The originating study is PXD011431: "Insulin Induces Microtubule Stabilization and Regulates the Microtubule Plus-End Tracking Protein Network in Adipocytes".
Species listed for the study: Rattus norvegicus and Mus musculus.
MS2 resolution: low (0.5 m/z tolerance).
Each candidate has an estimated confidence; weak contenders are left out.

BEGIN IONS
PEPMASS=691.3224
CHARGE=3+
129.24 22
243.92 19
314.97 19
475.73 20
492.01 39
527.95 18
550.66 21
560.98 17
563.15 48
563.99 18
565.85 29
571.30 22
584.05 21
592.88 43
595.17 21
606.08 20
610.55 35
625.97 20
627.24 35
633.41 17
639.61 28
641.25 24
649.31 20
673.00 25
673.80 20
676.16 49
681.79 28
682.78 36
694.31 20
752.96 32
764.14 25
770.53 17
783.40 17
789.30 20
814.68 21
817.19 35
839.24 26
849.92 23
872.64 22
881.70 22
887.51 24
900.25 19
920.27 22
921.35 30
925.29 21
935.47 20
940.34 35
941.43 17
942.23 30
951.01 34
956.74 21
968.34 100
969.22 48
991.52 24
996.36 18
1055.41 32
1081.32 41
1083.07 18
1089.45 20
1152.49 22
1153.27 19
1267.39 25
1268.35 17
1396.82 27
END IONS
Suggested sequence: (-17.03)-QAQQERDELADEIANSSGK - confident
Formula: C83H134N26O36
Mass error: -0.0 ppm
Backbone bonds with an ion: 11 of 18
Order not shown by the fragments: Q1-Q3, R6-D7, N15-K19
Peaks accounted for: y5 (492.01); y6 (563.15); y6 iso1 (563.99); y7 (676.16); y14^2+ (752.96); y15^2+ (817.19); b7 (839.24); y16^2+ (881.70); y9 (920.27); b8 (968.34); b8 iso1 (969.22); y10 (991.52); b9 (1081.32); b10 (1152.49); b11 (1267.39); b11 iso1 (1268.35)